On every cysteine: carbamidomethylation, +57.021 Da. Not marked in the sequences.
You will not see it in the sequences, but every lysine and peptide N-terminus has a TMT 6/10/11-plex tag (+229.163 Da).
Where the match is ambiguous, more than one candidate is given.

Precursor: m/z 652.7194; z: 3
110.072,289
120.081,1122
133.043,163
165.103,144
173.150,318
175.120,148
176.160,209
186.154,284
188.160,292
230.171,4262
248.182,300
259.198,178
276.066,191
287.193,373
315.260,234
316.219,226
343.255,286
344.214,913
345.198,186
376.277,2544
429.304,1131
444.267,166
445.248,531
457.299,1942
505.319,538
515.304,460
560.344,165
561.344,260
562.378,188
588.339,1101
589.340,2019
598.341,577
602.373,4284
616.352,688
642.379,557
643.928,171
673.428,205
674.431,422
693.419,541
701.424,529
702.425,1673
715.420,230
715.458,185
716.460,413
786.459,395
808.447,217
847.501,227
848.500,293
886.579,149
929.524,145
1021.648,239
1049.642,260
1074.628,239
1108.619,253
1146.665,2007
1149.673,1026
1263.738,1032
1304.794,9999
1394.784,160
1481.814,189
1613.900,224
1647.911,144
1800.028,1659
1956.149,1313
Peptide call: IGEKYVDMSVK
Est. probability: 90%
Mods: only the fixed ones | Calculated monoisotopic mass: 1955.1370 Da | Error: -0.3 ppm | Matched intensity: 23% | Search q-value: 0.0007 | Protein match: ATP synthase peripheral stalk subunit OSCP, mitochondrial (ATP5PO, P48047) | Position in protein: 189-199 | Neutral mass: 1955.136 Da
Marked peaks: 376.28: y1 +K, 562.38: y3 +SV, 693.42: y4 +M, 808.45: y5 +D, 1613.90: y10, 343.26: b1 +I, 886.58: b4 +GEK, 1049.64: b5 +Y, 1263.74: b7 +VD, 1394.78: b8 +M, 1481.81: b9 +S, 315.26: a1, 1021.65: a5, 1956.15: precursor, 230.17: intact tag

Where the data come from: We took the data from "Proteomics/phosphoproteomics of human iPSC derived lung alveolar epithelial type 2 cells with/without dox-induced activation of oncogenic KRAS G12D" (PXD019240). Biological source: Homo sapiens. Sample details: strain: iPSC line with NKX2-1 GFP and SFTPC tdTomato reporters; material: iPSC-derived alveolar epithelial type 2 cells; genotype: doxycycline-inducible KRAS G12D in AAVS1; extract: whole proteome; tmt mix: doxycycline vs vehicle. Protease for the digest: trypsin. Analysis was carried out on Q Exactive HF-X. Fragments with a clear isotope pattern were recalculated as singly charged ions.